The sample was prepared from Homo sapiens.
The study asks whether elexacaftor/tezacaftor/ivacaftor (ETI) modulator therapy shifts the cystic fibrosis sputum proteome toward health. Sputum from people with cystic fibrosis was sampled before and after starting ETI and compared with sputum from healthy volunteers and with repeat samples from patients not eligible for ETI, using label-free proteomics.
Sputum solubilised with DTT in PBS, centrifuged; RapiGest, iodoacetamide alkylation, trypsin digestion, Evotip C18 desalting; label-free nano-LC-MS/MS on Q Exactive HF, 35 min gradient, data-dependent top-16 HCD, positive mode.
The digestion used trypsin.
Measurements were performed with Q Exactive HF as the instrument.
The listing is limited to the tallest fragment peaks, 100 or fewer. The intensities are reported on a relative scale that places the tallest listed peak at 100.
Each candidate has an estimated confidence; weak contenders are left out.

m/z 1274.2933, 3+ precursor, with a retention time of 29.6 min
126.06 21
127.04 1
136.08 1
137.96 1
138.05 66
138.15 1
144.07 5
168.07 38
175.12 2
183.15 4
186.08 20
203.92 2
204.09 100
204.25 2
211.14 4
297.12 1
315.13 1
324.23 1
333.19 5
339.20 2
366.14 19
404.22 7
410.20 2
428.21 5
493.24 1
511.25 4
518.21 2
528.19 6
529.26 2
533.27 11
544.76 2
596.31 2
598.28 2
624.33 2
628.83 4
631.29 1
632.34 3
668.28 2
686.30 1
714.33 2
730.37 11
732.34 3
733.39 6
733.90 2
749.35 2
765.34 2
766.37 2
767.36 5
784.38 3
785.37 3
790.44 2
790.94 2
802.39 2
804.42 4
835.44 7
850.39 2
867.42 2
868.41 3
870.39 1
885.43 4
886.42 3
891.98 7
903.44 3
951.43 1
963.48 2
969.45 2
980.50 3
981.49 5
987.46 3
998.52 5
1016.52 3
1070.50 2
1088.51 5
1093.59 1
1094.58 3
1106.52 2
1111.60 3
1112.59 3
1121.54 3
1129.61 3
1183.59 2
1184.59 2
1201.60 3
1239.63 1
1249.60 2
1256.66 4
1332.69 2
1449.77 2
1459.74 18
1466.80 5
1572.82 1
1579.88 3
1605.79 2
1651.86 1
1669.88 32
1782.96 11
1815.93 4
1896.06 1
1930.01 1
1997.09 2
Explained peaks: no ion series assigned
Peptide: unknown
Precursor neutral mass: 3819.858 Da